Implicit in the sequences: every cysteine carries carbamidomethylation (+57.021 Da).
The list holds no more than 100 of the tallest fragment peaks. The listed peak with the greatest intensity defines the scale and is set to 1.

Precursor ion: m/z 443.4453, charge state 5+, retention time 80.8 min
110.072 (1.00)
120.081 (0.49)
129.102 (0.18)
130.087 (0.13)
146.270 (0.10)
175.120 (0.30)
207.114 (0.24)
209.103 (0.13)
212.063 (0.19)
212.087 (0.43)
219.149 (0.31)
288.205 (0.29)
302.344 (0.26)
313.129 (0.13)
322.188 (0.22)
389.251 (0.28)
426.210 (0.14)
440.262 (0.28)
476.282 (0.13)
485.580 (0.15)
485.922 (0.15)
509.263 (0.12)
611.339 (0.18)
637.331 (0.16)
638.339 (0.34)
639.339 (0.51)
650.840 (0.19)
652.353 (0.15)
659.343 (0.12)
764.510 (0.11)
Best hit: NFHLVHPSANISHAVLSTIR (90%)
Monoisotopic mass: 2212.1865 Da
Precursor error: +1.6 ppm
Share of listed intensity explained: 47%
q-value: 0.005
Protein match: Delta-1-pyrroline-5-carboxylate dehydrogenase, mitochondrial (PUT2, P07275)
Neutral mass: 2212.190 Da
Residues whose order the peaks leave open: N1-V5, H6-S12, V15-L16
Annotated peaks: 175.120 y1 +R; 288.205 y2 +I; 389.251 y3 +T; 476.282 y4 +S; 611.339 b5; 659.343 b12^2; 485.580 b13^3 +H; 509.263 b14^3 +A; 440.262 y8-17^2; 209.103 HA internal; 110.072 imm. H; 120.081 imm. F

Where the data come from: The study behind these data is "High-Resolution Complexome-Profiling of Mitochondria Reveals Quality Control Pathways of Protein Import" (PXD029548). The sample was obtained from Saccharomyces cerevisiae. The sample: material: isolated mitochondria; extract: digitonin-solubilised protein complexes, blue native gel slice; fraction: gel slice 113. Digestion protease: trypsin. The peptides were measured on Orbitrap Exploris 480.